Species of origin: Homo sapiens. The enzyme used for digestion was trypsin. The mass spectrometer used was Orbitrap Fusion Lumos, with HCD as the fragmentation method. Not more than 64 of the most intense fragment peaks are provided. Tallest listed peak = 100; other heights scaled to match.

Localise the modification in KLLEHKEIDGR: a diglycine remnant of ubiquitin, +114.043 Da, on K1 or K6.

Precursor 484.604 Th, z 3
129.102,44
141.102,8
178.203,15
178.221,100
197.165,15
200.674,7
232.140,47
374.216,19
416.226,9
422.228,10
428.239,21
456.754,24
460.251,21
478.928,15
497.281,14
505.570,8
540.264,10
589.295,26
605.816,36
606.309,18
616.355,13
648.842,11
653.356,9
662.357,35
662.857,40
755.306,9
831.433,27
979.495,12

Compatible with y9++ at 605.816, y10++ at 662.357 and y6 at 831.433: K6. Not compatible: K1. Position of the modification: K6. Written out: KLLEHK[GG]EIDGR.

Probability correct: 99%
Peak annotations:
232.140: y2
662.857: y10++ M+1
605.816: y9++
662.357: y10++
831.433: y6
589.295: y5
460.251: y4
478.928: p-NH3+++
540.264: y8-H2O++
416.226: y6++
653.356: y10-H2O++